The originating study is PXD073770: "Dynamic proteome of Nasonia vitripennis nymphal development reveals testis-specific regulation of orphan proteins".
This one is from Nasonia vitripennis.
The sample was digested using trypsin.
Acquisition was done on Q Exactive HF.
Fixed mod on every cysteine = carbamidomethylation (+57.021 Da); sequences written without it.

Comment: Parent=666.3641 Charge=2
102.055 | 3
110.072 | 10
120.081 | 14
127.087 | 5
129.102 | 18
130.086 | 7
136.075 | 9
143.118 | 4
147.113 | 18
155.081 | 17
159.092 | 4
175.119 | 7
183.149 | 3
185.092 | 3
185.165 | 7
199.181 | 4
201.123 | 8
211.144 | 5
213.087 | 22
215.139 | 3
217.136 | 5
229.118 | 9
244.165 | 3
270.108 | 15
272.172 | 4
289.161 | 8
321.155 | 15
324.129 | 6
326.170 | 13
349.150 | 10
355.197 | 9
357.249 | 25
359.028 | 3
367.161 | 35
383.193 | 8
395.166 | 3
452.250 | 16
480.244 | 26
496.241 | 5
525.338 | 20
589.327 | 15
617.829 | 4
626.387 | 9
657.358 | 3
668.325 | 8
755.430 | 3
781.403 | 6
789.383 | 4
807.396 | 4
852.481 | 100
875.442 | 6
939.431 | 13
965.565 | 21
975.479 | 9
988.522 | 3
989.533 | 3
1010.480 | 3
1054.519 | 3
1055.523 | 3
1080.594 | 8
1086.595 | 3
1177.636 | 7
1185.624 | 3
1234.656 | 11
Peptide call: PGPDLPETPAPLK
Assignment confidence: 0.99
Competing matches: -
PTMs: none | Monoisotopic mass: 1330.7133 Da | Explained intensity: 74% | Bonds covered: 10 of 12 | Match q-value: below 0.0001 | Neutral mass: 1330.714 Da
Fragment ions:
102.055  E immonium
127.087  a2
129.102  y1-H2O
130.086  y1-NH3
147.113  y1
155.081  b2
183.149  internal LP-CO
185.092  internal PD-CO
201.123  internal DL-CO
211.144  internal LP
213.087  internal PD
229.118  internal DL
270.108  internal GPD
326.170  internal PDL
349.150  b4-H2O
357.249  y3
367.161  b4
383.193  internal GPDL
452.250  a5
480.244  b5
496.241  internal PETPA
525.338  y5
589.327  y11 2+
626.387  y6
657.358  precursor-H2O 2+
755.430  y7
789.383  b8-H2O
852.481  y8
965.565  y9
975.479  b10
1054.519  b11-H2O
1055.523  b11-H2O M+1
1080.594  y10
1177.636  y11
1185.624  b12
1234.656  y12